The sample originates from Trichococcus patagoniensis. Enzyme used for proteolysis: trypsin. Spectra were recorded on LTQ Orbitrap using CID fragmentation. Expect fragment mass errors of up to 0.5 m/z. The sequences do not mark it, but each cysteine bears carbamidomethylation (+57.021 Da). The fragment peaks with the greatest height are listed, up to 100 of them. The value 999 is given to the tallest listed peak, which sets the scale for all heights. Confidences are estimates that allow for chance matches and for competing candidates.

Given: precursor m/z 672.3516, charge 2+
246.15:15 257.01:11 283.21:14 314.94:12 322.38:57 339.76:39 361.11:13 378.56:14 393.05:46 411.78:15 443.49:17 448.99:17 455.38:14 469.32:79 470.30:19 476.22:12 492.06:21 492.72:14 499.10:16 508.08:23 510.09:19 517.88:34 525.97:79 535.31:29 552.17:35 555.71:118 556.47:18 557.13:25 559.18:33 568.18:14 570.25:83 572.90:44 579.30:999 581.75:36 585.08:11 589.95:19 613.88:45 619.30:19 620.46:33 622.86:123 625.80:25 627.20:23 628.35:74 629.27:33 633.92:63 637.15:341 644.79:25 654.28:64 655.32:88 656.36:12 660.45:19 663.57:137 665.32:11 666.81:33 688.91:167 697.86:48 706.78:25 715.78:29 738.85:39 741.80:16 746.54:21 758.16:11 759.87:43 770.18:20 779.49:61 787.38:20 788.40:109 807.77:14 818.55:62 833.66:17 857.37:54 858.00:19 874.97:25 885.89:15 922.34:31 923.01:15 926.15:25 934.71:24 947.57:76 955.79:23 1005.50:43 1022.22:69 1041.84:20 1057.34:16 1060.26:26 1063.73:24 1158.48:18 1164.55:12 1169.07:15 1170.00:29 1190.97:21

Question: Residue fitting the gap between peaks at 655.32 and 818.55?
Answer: A difference of 163.23 is observed; it matches tyrosine (Y), residue mass 163.06.

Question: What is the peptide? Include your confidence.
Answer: VSPLEYVSFFR [99%]

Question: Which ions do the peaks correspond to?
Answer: 469.32 = y3+, 655.32 = y5+, 818.55 = y6+, 947.57 = y7+, 579.30 = y9++, 622.86 = y10++, 788.40 = b7+, 570.25 = y9-H2O++, 857.37 = b8-H2O+, 663.57 = precursor-H2O++, 470.30 = y3+ 13C, 656.36 = y5+ 13C

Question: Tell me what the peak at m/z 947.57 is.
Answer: At m/z 947.57: y7+, corresponding to the last 7 residues (EYVSFFR), charge 1+.

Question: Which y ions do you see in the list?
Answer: y3, y5, y6, y7, y9 and y10.

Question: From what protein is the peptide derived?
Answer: CvpA family protein (C8U37_10541, A0A2T5IMU3), residues 160 to 170.